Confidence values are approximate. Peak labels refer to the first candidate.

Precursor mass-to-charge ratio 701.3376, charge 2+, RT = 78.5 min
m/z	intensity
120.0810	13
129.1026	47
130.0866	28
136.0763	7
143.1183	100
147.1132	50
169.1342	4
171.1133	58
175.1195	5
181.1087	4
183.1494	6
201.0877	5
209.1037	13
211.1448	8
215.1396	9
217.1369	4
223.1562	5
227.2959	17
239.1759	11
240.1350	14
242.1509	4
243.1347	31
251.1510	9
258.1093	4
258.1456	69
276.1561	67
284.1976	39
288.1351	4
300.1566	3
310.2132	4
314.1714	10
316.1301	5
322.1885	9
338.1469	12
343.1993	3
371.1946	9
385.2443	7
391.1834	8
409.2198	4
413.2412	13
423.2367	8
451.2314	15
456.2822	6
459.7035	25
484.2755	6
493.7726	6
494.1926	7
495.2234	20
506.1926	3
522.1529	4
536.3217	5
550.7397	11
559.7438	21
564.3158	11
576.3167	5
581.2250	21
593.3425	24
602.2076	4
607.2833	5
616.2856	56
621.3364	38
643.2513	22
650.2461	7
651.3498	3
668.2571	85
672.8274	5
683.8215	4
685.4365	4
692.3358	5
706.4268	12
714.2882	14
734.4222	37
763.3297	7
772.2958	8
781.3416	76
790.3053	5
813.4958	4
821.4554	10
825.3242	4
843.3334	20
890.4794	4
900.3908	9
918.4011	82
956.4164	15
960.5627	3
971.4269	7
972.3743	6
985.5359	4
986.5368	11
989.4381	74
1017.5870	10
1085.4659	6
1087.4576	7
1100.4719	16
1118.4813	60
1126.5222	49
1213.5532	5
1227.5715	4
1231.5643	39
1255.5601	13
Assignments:
147.1132 y_1 +K
276.1561 y_2 +E
391.1834 y_3 +D
494.1926 y_4 +C
581.2250 y_5 +S
668.2571 y_6 +S
781.3416 y_7 +L
918.4011 y_8 +H
459.7035 y_8^2+
989.4381 y_9 +A
495.2234 y_9^2+
1118.4813 y_10 +E
559.7438 y_10^2+
1231.5643 y_11 +L
616.2856 y_11^2+
672.8274 y_12^2+ +I
171.1133 b_2 +GI
284.1976 b_3 +L
413.2412 b_4 +E
484.2755 b_5 +A
621.3364 b_6 +H
734.4222 b_7 +L
821.4554 b_8 +S
1126.5222 b_11 +SCD
1255.5601 b_12 +E
129.1026 y_1-18
130.0866 y_1-17
258.1456 y_2-18
650.2461 y_6-18
763.3297 y_7-18
900.3908 y_8-18
971.4269 y_9-18
1100.4719 y_10-18
550.7397 y_10-18^2+
1213.5532 y_11-18
607.2833 y_11-18^2+
890.4794 b_9-18
143.1183 a_2
385.2443 a_4
456.2822 a_5
593.3425 a_6
706.4268 a_7
1227.5715 a_12
692.3358 parent-18^2+
181.1087 int. AH-28
201.0877 int. EA
209.1037 int. AH
215.1396 int. LE-28
223.1562 int. HL-28
243.1347 int. LE
251.1510 int. HL
314.1714 int. LEA
322.1885 int. AHL
338.1469 int. EAH
409.2198 int. AHLS
451.2314 int. LEAH
Candidate sequences:
#1 GILEAHLSSCDEK | firm
Modified residues: none
Precursor mass error: +0.0 ppm
Explained intensity: 82%
Bond coverage: 12 of 12
Precursor neutral mass: 1400.661 Da

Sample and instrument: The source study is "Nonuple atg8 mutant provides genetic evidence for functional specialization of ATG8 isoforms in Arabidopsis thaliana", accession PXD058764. Sample from Arabidopsis thaliana. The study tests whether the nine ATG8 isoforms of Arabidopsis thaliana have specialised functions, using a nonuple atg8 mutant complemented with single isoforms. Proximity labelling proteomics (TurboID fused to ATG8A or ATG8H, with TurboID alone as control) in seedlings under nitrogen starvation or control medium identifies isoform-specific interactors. Conditions of this sample: strain: Col-0; material: seedlings, 7-day-old; extract: streptavidin pull-down of biotinylated proteins, on-bead trypsin digest. Enzyme used for proteolysis: trypsin. Mass spectrometer: Orbitrap Exploris 480. Fragmentation method: HCD.